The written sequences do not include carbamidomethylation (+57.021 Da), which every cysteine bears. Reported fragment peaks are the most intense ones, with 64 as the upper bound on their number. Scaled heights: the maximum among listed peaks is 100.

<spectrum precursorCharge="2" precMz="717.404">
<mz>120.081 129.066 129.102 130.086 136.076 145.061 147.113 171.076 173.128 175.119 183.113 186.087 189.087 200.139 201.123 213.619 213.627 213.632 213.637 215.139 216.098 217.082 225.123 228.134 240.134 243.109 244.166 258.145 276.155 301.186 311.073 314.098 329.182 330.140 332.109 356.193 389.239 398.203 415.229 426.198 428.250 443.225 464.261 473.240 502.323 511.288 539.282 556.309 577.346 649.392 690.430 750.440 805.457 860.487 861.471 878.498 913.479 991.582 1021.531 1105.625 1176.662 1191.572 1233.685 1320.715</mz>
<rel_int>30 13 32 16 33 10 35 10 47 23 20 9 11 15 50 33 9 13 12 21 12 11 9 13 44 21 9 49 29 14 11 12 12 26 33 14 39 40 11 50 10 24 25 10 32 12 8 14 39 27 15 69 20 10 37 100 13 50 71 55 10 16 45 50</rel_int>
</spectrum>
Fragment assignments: 878.498 -> y7 | 750.440 -> y6 | 1105.625 -> y9 | 1320.715 -> y12 | 991.582 -> y8 | 426.198 -> b5-NH3 | 201.123 -> b2 | 258.145 -> b3 | 173.128 -> a2 | 1233.685 -> y11 | 240.134 -> b3-H2O | 389.239 -> y3 | 861.471 -> y7-NH3 | 147.113 -> y1 | 129.102 -> y1-H2O | 502.323 -> y4 | 120.081 -> imm. F | 276.155 -> y2 | 649.392 -> y5 | 330.140 -> internal SGAN | 443.225 -> b5 | 243.109 -> internal GAN | 183.113 -> b2-H2O | 130.086 -> y1-NH3 | 200.139 -> internal NI-CO | 301.186 -> a4 | 556.309 -> b6 | 356.193 -> internal NIQ | 129.066 -> internal GA | 228.134 -> internal NI | 216.098 -> internal SGA | 329.182 -> b4 | 415.229 -> a5 | 145.061 -> internal SG | 860.487 -> y7-H2O | 1176.662 -> y10 | 186.087 -> internal AN | 539.282 -> b6-NH3
Proposed sequence: ISGANIQTFLLEK
Probability correct: 99%
Share of listed intensity explained: 69% | Bonds covered: 12 of 12 | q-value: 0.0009 | Stretches of unproven order: none

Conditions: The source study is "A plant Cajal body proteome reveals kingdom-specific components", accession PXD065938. The analysed material came from Nicotiana benthamiana. Recorded for this sample: material: leaf; extract: streptavidin-enriched biotinylated proteins; treatment: biotin labelling; method: Q Exactive HF, top7; pooled peak list. Enzyme: trypsin. Processing: isotope clusters collapsed and converted to charge 1; other peaks left as measured.